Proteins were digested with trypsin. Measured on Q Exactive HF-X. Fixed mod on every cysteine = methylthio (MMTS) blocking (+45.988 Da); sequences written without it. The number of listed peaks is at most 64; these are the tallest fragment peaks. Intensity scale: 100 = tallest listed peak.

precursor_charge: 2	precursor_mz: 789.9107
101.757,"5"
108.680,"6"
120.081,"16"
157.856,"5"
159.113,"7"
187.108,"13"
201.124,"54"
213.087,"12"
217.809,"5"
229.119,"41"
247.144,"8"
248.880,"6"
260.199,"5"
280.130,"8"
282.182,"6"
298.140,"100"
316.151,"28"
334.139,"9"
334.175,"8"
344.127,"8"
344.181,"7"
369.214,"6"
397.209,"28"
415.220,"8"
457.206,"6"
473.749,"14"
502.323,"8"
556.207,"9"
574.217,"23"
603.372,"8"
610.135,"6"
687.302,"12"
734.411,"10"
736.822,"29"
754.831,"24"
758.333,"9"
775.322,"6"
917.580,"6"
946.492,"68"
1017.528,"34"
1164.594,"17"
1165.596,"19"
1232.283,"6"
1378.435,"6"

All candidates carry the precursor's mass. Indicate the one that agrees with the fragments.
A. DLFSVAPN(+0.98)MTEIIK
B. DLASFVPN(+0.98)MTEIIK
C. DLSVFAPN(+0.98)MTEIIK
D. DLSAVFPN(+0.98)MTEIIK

C
How many b and y ions does each candidate match? 8 for A, 7 for B, 11 for C and 8 for D.

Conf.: high
Identified fragments:
m/z 298.140: b3-18
m/z 946.492: y8
m/z 201.124: a2
m/z 229.119: b2
m/z 1017.528: y9
m/z 397.209: b4-18
m/z 316.151: b3
m/z 574.217: PN(+0.98)MTE internal
m/z 1165.596: y10+i
m/z 1164.594: y10
m/z 120.081: immonium F
m/z 473.749: y8^2
m/z 187.108: SV internal
m/z 213.087: PN(+0.98) internal
m/z 687.302: PN(+0.98)MTEI internal
m/z 734.411: y6
m/z 603.372: y5
m/z 415.220: b4
m/z 247.144: VF internal
m/z 334.175: SVF internal
m/z 344.127: PN(+0.98)M internal
m/z 502.323: y4
m/z 159.113: SV-28 internal
m/z 344.181: TEI internal
m/z 260.199: y2